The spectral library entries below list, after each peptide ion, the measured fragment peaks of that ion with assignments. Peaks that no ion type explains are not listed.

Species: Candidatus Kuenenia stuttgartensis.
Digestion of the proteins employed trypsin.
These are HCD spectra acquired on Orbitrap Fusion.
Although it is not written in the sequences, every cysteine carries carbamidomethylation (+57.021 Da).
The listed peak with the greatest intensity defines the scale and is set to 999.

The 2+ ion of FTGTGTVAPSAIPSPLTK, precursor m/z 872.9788
120.081	61	immonium F
221.130	62	a2
230.151	40	y2-18
248.162	50	y2
249.125	67	b2
288.136	49	b3-18
369.215	49	internal TVAP
389.184	45	b4-18
395.231	50	internal IPSP
407.194	37	b4
458.300	236	y4
547.254	107	b6-18
624.375	73	y6-18
642.385	955	y6
646.323	144	b7-18
717.361	155	b8-18
735.372	43	b8
755.470	96	y7
826.507	48	y8
913.540	56	y9
992.585	41	y10-18
1010.593	999	y10
1081.630	517	y11
1180.700	155	y12
1281.747	65	y13
1338.770	90	y14
Certainty: very strong, 99%

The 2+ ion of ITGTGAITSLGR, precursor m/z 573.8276
131.082	15	internal TG-28
158.093	13	y1-17
159.077	46	internal TG
175.120	28	y1
187.145	325	a2
197.130	41	b2-18
215.140	223	b2
230.115	15	internal TGA
232.142	39	y2
242.115	21	internal TGT-18
254.152	74	b3-18
260.126	30	internal TGT
272.162	13	b3
287.137	28	internal GTGA
343.199	12	internal TGAI
345.227	27	y3
355.200	21	b4-18
373.211	22	b4
412.221	13	b5-18
429.248	42	y9-18(2+)
432.259	111	y4
457.759	75	y10-18(2+)
473.275	27	a6
483.259	62	b6-18
501.270	33	b6
508.283	95	y11-18(2+)
533.308	402	y5
564.826	24	parent-18(2+)
646.392	353	y6
717.430	174	y7
774.452	509	y8
875.500	159	y9
914.512	88	y10-18
932.522	999	y10
1015.559	64	y11-18
1033.570	392	y11
Certainty: very strong, 99%

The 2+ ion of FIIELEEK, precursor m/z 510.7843
120.082	597	immonium F
129.103	69	y1-18
130.087	17	y1-17
147.114	45	y1
199.182	41	internal II-28
215.140	74	internal IE-28
225.125	14	internal IE-18
227.176	20	internal II
233.166	919	a2
241.083	19	internal EE-18
243.135	188	internal IE
258.146	87	y2-18
259.094	30	internal EE
261.161	195	b2
276.157	165	y2
354.168	33	internal ELE-18
356.220	89	internal IIE
372.179	77	internal ELE
387.189	113	y3-18
405.200	93	y3
485.263	55	internal IELE
501.222	38	internal ELEE
518.285	246	y4
629.318	65	y5-18
647.328	250	y5
742.402	21	y6-18
760.413	999	y6
873.497	110	y7
Certainty: very strong, 99%

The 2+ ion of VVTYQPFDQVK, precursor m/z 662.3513
120.081	38	immonium F
129.103	347	y1-18
130.087	35	y1-17
136.077	68	immonium Y
147.114	86	y1
171.150	406	a2
199.145	283	b2
201.124	61	internal VT
228.136	30	internal QV
237.125	211	internal TY-28
246.182	42	y2
265.120	91	internal TY
282.183	113	b3-18
292.131	76	internal YQ
300.193	140	b3
356.231	30	y3-18
357.215	48	y3-17
360.157	57	internal PFD
374.242	57	y3
393.179	84	internal TYQ
422.224	60	y7-18(2+)
445.247	40	b4-18
488.216	139	internal QPFD
489.269	80	y4
492.247	44	internal VTYQ
587.286	117	internal PFDQV
636.338	45	y5
715.380	31	y6-18
733.392	999	y6
843.440	90	y7-18
844.424	261	y7-17
861.451	60	y7
1024.515	137	y8
1125.563	372	y9
Certainty: very strong, 99%